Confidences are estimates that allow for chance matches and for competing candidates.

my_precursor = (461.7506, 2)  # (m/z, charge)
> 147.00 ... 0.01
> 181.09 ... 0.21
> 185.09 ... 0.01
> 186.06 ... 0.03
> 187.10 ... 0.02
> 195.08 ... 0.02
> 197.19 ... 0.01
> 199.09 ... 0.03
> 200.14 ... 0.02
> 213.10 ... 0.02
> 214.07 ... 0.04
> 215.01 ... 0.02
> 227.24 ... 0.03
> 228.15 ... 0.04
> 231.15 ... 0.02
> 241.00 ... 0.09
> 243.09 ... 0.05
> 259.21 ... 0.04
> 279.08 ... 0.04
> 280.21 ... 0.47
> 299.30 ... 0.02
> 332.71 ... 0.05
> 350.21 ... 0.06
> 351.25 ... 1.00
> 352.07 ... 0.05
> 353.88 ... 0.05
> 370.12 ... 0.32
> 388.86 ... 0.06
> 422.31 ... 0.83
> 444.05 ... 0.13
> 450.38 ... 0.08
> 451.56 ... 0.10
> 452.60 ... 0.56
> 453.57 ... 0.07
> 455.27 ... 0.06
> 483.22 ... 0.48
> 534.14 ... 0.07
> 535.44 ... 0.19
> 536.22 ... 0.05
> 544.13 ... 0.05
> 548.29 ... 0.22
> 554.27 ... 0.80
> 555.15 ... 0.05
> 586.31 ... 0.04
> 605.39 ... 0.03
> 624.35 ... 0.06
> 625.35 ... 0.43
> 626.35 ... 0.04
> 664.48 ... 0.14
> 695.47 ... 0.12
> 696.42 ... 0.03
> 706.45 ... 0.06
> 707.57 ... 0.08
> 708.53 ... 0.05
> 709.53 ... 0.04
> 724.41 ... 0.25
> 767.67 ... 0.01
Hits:
* EEELAAVR[Label:13C(6)], probability 0.99
Error: +0.4 ppm | Bond coverage: 6 of 7 | Source protein: Multiple myeloma tumor-associated protein 2 (MMTAG2, Q9BU76) | Position in protein: 64-71 | Species: Homo sapiens
Ions assigned: 181.09 = y1 | 280.21 = y2 | 351.25 = y3 | 422.31 = y4 | 535.44 = y5 | 664.48 = y6 | 332.71 = y6^2 | 241.00 = b2-H2O | 370.12 = b3-H2O | 483.22 = b4-H2O | 554.27 = b5-H2O | 625.35 = b6-H2O | 724.41 = b7-H2O | 231.15 = a2 | 452.60 = precursor-H2O^2 | 352.07 = y3+i | 555.15 = b5-H2O+i | 626.35 = b6-H2O+i

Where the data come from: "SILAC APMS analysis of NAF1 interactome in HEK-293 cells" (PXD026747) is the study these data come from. This sample is of Homo sapiens origin. Sample conditions: strain: Flp-In T-REx 293; material: cells; time: 3 h induction. Peptides were generated by digestion with trypsin. Acquired on LTQ Orbitrap Elite. Fragment m/z values are accurate only to about 0.5.